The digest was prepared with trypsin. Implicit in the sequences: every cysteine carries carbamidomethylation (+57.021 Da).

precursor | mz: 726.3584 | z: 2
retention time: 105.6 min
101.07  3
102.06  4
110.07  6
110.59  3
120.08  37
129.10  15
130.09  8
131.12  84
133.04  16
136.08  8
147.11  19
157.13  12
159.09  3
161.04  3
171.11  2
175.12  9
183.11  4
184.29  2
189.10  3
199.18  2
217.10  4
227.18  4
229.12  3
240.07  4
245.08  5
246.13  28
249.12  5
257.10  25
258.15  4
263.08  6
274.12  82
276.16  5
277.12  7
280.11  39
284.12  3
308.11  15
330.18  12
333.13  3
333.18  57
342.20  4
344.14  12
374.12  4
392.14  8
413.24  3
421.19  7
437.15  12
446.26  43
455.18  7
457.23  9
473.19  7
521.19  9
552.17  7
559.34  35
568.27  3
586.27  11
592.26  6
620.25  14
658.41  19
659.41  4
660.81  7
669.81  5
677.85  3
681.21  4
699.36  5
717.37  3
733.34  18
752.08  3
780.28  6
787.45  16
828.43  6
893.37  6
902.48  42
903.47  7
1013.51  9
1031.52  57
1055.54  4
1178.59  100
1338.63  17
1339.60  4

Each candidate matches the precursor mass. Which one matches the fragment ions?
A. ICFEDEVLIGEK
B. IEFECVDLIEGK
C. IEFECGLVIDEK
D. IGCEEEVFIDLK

ICFEDEVLIGEK, candidate A. The matched b and y ions number 15 for A, 7 for B, 4 for C and 4 for D.

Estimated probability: 0.99
Assigned peaks: 102.06 is imm(E); 120.08 is imm(F); 129.10 is y1-H2O; 130.09 is y1-NH3; 133.04 is imm(C(cam)); 147.11 is y1; 171.11 is IG internal; 199.18 is LI-CO internal; 227.18 is LI internal; 229.12 is EV internal; 245.08 is ED internal; 246.13 is a2; 249.12 is FE-CO internal; 258.15 is y2-H2O; 274.12 is b2; 276.16 is y2; 277.12 is FE internal; 280.11 is CF-CO internal; 308.11 is CF internal; 333.18 is y3; 342.20 is EVL internal; 344.14 is DEV internal; 392.14 is FED internal; 413.24 is LIGE internal; 421.19 is b3; 437.15 is CFE internal; 446.26 is y4; 457.23 is DEVL internal; 473.19 is EDEV internal; 521.19 is FEDE internal; 552.17 is CFED internal; 559.34 is y5; 658.41 is y6; 660.81 is y11-H2O²⁺; 669.81 is y11²⁺; 787.45 is y7; 893.37 is b7; 902.48 is y8; 1013.51 is y9-H2O; 1031.52 is y9; 1178.59 is y10; 1338.63 is y11